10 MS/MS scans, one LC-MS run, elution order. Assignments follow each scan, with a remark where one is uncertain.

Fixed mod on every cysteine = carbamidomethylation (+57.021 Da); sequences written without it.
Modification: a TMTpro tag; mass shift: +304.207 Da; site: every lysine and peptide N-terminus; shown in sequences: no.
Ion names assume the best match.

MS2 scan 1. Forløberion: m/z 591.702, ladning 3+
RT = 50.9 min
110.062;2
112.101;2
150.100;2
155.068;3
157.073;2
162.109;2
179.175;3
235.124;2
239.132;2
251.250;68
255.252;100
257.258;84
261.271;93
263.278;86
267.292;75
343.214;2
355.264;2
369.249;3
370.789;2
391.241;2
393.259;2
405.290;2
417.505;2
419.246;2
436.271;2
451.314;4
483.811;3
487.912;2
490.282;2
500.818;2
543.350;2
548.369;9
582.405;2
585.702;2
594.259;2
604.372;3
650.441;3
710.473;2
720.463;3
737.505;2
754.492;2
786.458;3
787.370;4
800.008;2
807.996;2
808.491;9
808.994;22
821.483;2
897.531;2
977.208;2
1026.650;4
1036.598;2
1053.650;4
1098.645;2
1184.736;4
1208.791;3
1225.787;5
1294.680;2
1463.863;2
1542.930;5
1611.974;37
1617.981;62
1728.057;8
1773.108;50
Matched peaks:
y1 451.314
y2 548.369
y4 720.463
y8 1036.598
b1 737.505
b4 2+ 483.811
b5 1053.650
b7-H2O 2+ 604.372
precursor-H2O 3+ 585.702
Sequence: KATGSATPK 90%
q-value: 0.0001; Observed mass: 1772.084 Da

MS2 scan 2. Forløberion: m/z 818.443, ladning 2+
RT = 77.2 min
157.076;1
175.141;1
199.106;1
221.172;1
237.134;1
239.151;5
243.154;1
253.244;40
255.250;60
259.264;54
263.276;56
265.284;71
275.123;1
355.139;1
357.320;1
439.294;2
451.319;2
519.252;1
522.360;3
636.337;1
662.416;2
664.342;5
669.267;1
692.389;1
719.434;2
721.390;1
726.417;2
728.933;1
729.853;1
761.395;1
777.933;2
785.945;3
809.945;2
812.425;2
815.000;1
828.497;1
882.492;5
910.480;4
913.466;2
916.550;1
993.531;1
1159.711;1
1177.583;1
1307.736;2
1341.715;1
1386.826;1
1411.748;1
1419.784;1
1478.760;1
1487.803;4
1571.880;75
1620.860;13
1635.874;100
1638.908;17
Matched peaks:
y1 451.319
y3 726.417
b3 664.342
b5 910.480
y3-CH4SO 662.416
a3 636.337
precursor-NH3 2+ 809.945
precursor 1635.874
Sequence: ACQFVM[+15.9949]QK 90%
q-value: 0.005; Observed mass: 1634.871 Da

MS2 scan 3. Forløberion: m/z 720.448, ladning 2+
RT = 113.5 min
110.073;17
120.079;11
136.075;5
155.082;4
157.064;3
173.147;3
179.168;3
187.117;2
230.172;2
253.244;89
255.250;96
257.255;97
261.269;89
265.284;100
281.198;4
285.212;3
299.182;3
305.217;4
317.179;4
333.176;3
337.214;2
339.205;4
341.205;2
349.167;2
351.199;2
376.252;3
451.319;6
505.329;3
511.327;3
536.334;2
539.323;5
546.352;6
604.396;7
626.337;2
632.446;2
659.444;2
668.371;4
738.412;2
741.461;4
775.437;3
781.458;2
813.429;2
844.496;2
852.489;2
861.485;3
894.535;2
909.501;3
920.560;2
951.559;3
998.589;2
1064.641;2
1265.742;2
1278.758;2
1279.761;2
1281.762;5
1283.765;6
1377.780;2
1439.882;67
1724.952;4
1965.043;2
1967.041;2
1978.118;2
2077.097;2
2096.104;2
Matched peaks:
y1 451.319
y3 668.371
y4 781.458
y5 894.535
y6 951.559
y7 1064.641
b1 376.252
b3 546.352
b4 659.444
precursor 1439.882
Sequence: ALGILCGK 90%
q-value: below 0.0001; Observed mass: 1438.881 Da

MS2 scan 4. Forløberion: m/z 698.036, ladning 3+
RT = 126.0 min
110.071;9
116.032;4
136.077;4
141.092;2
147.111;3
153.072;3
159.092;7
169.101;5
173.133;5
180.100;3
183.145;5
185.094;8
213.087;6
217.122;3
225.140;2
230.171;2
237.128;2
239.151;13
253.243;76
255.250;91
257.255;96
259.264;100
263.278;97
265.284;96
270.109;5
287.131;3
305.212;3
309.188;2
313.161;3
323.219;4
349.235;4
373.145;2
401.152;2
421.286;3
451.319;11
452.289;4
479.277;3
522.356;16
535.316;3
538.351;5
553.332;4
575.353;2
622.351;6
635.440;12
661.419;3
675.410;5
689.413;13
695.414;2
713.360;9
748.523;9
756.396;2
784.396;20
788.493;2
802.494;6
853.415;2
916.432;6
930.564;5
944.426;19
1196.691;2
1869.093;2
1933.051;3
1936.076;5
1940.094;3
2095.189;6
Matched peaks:
y1 451.319
y2 522.356
y3 635.440
y4 748.523
b2 553.332
b3 713.360
b4 784.396
b5 944.426
b2-H2O 535.316
a5 916.432
intact tag 305.212
Sequence: FTCACPDGMLLAK 90%
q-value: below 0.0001; Observed mass: 2091.086 Da
Probably co-isolated: SSPLIQFNLLHSK (3+), giving b2 479.277, y2 538.351, y3 675.410, b4 689.413, y4 788.493, b5 802.494

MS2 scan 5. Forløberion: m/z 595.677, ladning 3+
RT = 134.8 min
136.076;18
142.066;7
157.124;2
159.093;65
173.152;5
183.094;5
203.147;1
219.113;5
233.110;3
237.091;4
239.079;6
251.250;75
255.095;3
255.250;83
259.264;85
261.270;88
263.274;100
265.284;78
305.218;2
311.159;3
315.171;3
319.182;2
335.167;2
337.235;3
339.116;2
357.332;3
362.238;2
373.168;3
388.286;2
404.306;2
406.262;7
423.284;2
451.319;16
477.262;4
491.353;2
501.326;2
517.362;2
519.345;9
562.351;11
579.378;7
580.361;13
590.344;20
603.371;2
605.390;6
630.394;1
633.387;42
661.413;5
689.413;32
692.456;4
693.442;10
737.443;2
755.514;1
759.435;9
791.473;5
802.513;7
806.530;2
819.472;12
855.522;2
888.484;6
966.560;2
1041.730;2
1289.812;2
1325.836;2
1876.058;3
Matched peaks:
y1 451.319
y2 580.361
y3 693.442
y4 806.530
y5 966.560
b1 406.262
b2 519.345
b3 633.387
b4 819.472
y2-H2O 562.351
a2 491.353
a3 605.390
a4 791.473
immonium W 159.093
Sequence: TINWCLLEK 99%
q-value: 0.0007; Observed mass: 1784.009 Da

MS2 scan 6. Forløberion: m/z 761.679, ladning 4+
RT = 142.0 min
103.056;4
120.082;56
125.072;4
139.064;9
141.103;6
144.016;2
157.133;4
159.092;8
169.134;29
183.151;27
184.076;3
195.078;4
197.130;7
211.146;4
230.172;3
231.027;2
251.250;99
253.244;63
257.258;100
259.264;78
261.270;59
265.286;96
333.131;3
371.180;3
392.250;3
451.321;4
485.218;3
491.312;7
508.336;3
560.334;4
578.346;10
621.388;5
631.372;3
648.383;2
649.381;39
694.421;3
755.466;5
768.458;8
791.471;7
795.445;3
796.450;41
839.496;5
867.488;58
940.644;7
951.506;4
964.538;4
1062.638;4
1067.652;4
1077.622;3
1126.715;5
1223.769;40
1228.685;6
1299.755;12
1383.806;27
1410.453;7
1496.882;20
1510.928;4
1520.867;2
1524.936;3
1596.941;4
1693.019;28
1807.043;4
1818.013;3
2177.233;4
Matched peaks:
y1 451.321
y3 940.644
y4 1126.715
y5 1223.769
y6 1383.806
y7 1496.882
y9 1693.019
y10 1807.043
y13 2177.233
b1 392.250
b2 491.312
b3 578.346
b4 649.381
b5 796.450
b6 867.488
b7 964.538
b8 1077.622
b3-H2O 560.334
b4-H2O 631.372
a4 621.388
a5 768.458
a6 839.496
int PICN 485.218
immonium F 120.082
immonium W 159.092
Sequence: SVSAFAPICNPVLCPWGKK 99%
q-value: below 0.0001; Observed mass: 3042.687 Da

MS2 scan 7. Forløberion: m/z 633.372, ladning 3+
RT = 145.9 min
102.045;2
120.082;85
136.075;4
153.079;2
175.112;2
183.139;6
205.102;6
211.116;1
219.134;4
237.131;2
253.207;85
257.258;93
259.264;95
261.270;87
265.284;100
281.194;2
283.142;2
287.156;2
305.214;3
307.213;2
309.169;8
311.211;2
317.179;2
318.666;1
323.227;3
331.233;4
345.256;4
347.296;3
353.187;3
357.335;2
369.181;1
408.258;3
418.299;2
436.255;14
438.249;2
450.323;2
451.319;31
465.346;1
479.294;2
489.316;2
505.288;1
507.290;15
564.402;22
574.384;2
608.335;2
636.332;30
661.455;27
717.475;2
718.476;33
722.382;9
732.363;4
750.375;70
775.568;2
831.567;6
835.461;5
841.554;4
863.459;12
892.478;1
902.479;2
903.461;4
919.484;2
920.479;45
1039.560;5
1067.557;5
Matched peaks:
y1 451.319
y2 564.402
y3 661.455
y3 2+ 331.233
y4 718.476
y5 831.567
b1 436.255
b2 507.290
b3 636.332
b4 750.375
b5 863.459
b6 920.479
b7 1067.557
b4-H2O 732.363
b6-NH3 903.461
a1 408.258
a2 479.294
a3 608.335
a4 722.382
a5 835.461
a7 1039.560
immonium F 120.082
intact tag 305.214
Sequence: MAENLGFLGPLK 99%
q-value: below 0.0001; Observed mass: 1897.094 Da

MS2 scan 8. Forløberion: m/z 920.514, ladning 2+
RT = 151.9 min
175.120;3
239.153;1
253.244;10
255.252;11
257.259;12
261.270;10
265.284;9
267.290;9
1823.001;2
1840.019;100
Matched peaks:
y1 175.120
precursor 1840.019
Sequence: QTFSPFGQILEIR 60%
Observed mass: 1839.013 Da

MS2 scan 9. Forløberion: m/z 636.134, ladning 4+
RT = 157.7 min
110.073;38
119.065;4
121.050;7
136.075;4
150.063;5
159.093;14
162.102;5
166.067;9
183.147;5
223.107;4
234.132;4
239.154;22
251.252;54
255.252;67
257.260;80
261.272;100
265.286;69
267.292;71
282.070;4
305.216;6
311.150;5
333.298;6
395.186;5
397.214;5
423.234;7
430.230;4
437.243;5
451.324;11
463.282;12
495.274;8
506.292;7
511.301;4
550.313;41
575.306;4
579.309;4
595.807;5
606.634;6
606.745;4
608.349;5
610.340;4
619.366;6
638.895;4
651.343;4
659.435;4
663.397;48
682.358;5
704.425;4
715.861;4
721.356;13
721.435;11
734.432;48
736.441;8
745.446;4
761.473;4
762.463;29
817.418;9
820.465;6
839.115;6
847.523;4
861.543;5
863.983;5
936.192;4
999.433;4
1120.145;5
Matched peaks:
y1 451.324
y4 734.432
y5 847.523
b2 463.282
b3 550.313
b4 663.397
b5 762.463
b6 861.543
y3-H2O 619.366
int LHFL 511.301
int PLHFL 608.349
int PLHFLL 721.435
immonium H 110.073
intact tag 305.216
Sequence: GTSIVVPEPLHFLLPGEK 90%
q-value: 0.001; Observed mass: 2540.507 Da

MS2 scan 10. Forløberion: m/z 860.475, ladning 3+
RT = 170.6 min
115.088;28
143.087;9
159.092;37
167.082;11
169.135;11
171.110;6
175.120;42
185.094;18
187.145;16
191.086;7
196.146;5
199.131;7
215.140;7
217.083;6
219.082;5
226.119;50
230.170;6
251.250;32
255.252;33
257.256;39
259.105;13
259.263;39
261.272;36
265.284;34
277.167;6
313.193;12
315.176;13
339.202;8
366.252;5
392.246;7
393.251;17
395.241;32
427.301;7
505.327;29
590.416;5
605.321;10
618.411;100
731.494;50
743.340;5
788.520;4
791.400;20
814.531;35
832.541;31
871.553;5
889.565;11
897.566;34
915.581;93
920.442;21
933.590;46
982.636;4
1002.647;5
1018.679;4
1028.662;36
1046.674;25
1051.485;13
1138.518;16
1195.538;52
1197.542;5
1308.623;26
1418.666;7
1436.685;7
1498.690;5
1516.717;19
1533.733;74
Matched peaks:
y1 175.120
y5 605.321
y6 791.400
y7 920.442
y8 1051.485
y9 1138.518
y10 1195.538
y11 1308.623
y12 1436.685
y13 1533.733
b1 392.246
b2 505.327
b3 618.411
b4 731.494
b5 832.541
b6 933.590
b7 1046.674
y12-H2O 1418.666
y13-NH3 1516.717
b5-H2O 814.531
b6-H2O 915.581
b7-H2O 1028.662
a3 590.416
a7 1018.679
int LT-CO 187.145
int LT 215.140
int SE 217.083
int PQ 226.119
int IPQ 339.202
immonium W 159.092
Sequence: SLLLTTIPQIGSMEWSETLR 99%
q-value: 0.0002; Observed mass: 2578.403 Da

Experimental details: Material from Cricetulus griseus was analysed. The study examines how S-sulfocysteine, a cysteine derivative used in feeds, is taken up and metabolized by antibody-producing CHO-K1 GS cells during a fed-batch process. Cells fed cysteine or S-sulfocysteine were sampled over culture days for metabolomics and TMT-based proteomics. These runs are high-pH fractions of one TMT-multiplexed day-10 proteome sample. Proteins were proteolysed with trypsin. These spectra were measured on timsTOF Pro.